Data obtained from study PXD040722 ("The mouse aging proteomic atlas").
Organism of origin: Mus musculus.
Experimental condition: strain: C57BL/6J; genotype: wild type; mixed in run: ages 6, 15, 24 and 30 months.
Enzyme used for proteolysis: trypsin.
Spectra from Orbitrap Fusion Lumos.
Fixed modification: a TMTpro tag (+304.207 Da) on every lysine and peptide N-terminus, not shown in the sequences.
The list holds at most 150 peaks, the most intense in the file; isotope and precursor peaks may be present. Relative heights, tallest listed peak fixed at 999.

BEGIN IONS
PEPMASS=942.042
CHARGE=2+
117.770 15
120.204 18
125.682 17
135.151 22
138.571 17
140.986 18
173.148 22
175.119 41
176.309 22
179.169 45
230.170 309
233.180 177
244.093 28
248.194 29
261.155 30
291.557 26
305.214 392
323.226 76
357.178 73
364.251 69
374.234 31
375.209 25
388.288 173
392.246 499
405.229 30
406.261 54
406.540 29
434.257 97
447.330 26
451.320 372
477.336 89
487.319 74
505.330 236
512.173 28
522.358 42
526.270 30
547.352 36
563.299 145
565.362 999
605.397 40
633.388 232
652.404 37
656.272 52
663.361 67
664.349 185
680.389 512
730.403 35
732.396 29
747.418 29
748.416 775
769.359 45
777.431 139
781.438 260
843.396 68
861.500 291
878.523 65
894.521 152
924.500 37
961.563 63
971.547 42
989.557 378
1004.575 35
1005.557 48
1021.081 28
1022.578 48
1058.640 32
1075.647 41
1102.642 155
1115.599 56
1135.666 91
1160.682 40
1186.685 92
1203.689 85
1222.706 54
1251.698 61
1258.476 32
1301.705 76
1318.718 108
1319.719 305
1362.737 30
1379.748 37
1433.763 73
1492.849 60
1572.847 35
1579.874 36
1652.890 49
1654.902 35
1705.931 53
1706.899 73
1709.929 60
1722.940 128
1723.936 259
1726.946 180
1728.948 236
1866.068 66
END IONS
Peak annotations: 451.320 is y1 | 565.362 is y2 | 680.389 is y3 | 781.438 is y4 | 894.521 is y5 | 1022.578 is y6 | 1135.666 is y7 | 392.246 is b1 | 505.330 is b2 | 633.388 is b3 | 748.416 is b4 | 861.500 is b5 | 989.557 is b6 | 1102.642 is b7 | 1203.689 is b8 | 1318.718 is b9 | 547.352 is y2-H2O | 663.361 is y3-NH3 | 1004.575 is y6-H2O | 1005.557 is y6-NH3 | 487.319 is b2-H2O | 730.403 is b4-H2O | 971.547 is b6-H2O | 364.251 is a1 | 477.336 is a2 | 605.397 is a3 | 961.563 is a6 | 244.093 is int. QD | 357.178 is int. LQD | 305.214 is cleaved tag | 135.151 is tag reporter
Best hit: SLQDLQLTN(deam)NK
Match probability: 0.99
PTMs: deamidation on N9 | Elemental formula: C69[13C]14H141N17[15N]4O27 | Cleavages seen: 10 of 10 | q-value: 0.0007 | Protein: Lumican (Lum, P51885) | Location: 138-148 | Organism: Mus musculus | Neutral mass: 1882.069 Da | Residues whose order the peaks leave open: none